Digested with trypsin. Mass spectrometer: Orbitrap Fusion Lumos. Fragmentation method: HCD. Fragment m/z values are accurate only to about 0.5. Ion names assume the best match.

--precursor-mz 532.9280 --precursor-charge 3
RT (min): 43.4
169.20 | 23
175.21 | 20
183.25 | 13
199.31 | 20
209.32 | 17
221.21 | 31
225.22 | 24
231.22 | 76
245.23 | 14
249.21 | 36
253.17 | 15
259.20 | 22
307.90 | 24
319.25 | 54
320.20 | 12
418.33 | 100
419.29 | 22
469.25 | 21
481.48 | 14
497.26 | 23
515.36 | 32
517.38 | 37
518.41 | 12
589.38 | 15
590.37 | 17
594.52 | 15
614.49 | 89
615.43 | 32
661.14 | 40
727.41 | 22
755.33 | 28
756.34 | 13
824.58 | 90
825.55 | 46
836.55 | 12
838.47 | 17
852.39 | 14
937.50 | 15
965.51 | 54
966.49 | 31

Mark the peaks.
y1 +R (175.21); y3 +GS (319.25); y4 +V (418.33); y5 +V (517.38); y6 +P (614.49); y6++ (307.90); y7 +L (727.41); y8 +P (824.58); y9++ +H (481.48); y12++ +DED (661.14); b10++ (590.37); y2-NH3 (245.23); y11-H2O++ (594.52); b6-H2O (755.33); b7-H2O (852.39); b8-H2O (965.51); a2 (249.21); b2-H2O or y5++ (259.20); y4 isotope (419.29); y5 isotope (518.41); y6 isotope (615.43); b6-H2O isotope (756.34); y8 isotope (825.55); b8-H2O isotope (966.49)

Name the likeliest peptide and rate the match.
EFDEDHPLPVVGSR
Posterior probability: 99%
Next best: none close

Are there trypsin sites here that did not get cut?
The peptide contains none.

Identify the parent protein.
Large ribosomal subunit protein uL15/eL18 domain-containing protein (Tb05.6E7.1030, Q57U68), residues 56 to 69.

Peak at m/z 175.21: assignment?
m/z 175.21 = y1; the last residue (R), charge 1+.

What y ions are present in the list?
y1, y3, y4, y5, y6, y7, y8, y9 and y12.